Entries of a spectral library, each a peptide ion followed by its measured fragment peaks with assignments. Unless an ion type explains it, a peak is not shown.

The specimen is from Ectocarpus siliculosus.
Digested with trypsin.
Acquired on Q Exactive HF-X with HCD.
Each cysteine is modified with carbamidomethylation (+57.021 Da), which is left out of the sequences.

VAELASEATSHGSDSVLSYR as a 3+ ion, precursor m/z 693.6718
143.118	71	a2
171.113	100	b2
173.092	13	int AT
175.119	23	y1
201.087	26	int AE
215.139	20	int EL-CO
217.082	8	int SE
243.134	16	int EL
272.159	7	a3
288.118	9	int ASE
300.155	60	b3
314.171	21	int AEL
413.242	9	b4
425.214	16	y3
538.300	15	y4
560.772	22	y10++
604.289	10	y11++
654.809	15	y12++
690.331	27	y13++
724.401	20	y6
754.854	16	y14++
789.370	16	y15-H2O++
798.368	70	y15++
824.882	14	y16-H2O++
833.887	84	y16++
890.429	49	y17++
926.456	12	y8
954.951	39	y18++
983.479	55	y9
990.469	29	y19++
1120.539	25	y10
1207.572	22	y11
1308.619	13	y12
1379.655	8	y13
Conf.: confident

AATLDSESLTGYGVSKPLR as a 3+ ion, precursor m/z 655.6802
136.076	26	Y immonium
143.082	36	b2
173.092	14	int AT
173.128	13	int SL-CO
175.119	23	y1
187.144	94	int TL-CO
197.128	13	int TL-H2O
199.073	8	int SE-H2O
201.123	16	int SL
203.066	9	int DS
215.139	33	int TL
217.082	16	int SE
226.119	52	b3-H2O
229.118	10	int LD
244.129	69	b3
286.103	10	int SES-H2O
304.113	13	int SES
312.156	10	int TLD-H2O
314.098	11	int DSE-H2O
330.166	30	int TLD
332.109	9	int DSE
339.203	15	b4-H2O
385.256	59	y3
419.140	13	int DSES
460.273	11	y8++
488.782	17	y9++
513.350	13	y4
539.308	37	y10++
595.849	17	y11++
600.383	54	y5
639.365	47	y12++
699.454	13	y6
703.888	21	y13++
747.401	53	y14++
756.472	78	y7
795.908	18	y15-H2O++
804.915	100	y15++
861.458	29	y16++
911.982	16	y17++
919.538	29	y8
976.557	86	y9
1077.604	93	y10
1190.686	16	y11
1277.724	18	y12
Conf.: confident

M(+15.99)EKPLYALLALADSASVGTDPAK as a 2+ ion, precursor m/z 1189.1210
218.150	11	y2
249.090	20	a2
259.074	13	b2-H2O
277.085	49	b2
315.203	100	y3
341.182	13	b3-CH4SO
374.208	11	int PLY
405.179	33	b3
430.230	9	y4
445.243	12	int PLYA
558.332	13	int PLYAL
588.299	41	y6
615.318	19	b5
671.414	11	int PLYALL
687.363	14	y7
774.402	19	y8
778.378	20	b6
785.417	9	b7-CH4SO
845.435	11	y9
849.418	20	b7
898.505	10	b8-CH4SO
932.469	37	y10
962.502	21	b8
1047.488	30	y11
1051.080	16	y21++
1075.585	22	b9
1118.532	54	y12
1146.624	17	b10
1157.128	37	parent-CH4SO++
1180.111	9	parent-H2O++
1180.613	14	parent-NH3++
1231.616	47	y13
1259.714	14	b11
1302.658	63	y14
1415.739	40	y15
1528.820	28	y16
1599.852	37	y17
1762.936	19	y18
1973.067	67	y20
2063.042	15	b20
Conf.: confident

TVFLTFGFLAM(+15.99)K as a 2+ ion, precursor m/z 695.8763
120.081	80	F immonium
129.102	31	y1-H2O
130.086	8	y1-NH3
147.113	18	y1
173.129	100	a2
183.113	6	b2-H2O
201.123	68	b2
221.128	7	int TF-CO
233.165	25	int FL-CO
249.124	6	int TF
261.159	16	int FL
294.149	11	y2
344.196	8	int FLT-H2O
348.191	26	b3
362.209	8	int FLT
365.186	16	y3
478.270	7	y4
618.363	10	y6-CH4SO
682.362	20	y6
829.427	14	y7
930.475	25	y8
979.558	6	y9-CH4SO
1043.555	9	y9
1190.637	13	y10
Conf.: confident